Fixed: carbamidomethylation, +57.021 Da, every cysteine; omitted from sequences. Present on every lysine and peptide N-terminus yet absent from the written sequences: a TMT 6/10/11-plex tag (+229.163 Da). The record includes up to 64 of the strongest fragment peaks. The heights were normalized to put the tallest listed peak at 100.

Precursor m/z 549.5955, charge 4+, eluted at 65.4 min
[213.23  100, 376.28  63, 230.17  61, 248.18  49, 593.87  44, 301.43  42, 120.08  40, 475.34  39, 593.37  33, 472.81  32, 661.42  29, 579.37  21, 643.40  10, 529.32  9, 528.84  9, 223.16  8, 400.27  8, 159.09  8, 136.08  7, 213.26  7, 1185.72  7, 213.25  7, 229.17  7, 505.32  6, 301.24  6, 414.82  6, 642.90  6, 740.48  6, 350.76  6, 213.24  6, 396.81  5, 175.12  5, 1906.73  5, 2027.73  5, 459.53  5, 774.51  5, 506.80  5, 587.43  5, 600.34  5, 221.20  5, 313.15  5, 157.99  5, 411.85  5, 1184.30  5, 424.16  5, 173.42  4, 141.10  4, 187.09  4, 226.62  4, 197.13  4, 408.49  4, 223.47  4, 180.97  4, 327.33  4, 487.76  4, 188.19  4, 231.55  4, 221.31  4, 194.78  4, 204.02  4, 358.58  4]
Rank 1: KLPTTGEVHIWVK (confidence 0.99)
Formula: C95[13C]12H174N21[15N]3O24
Mass error: +3.8 ppm
Matched intensity: 38%
Cleavages seen: 9 of 12
From protein: Synaptotagmin-like protein 2 (Sytl2, Q99N50)
Protein positions: 803-815
Organism: Mus musculus
Precursor neutral mass: 2194.353 Da
Ions assigned: y1 +K = 376.28, y2 +V = 475.34, y3 +W = 661.42, y4 +I = 774.51, b1 +K = 587.43, b2²⁺ +L = 350.76, b6²⁺ = 528.84, b7 +E = 1185.72, b7²⁺ = 593.37, b8²⁺ +V = 642.90, imm(W) = 159.09, cleaved tag = 230.17, b7²⁺ M+1 = 593.87

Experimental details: The sample was prepared from Mus musculus. Experimental condition: run type: fraction series; material: hippocampus; time: 12 months of age; extract: RIPA-insoluble fraction (8 M urea, 2% SDS); tmt mix: wild type and N40K transgenic; fraction: 33. Enzymatic digestion was performed using trypsin. Spectra from Q Exactive HF, fragmentation method HCD.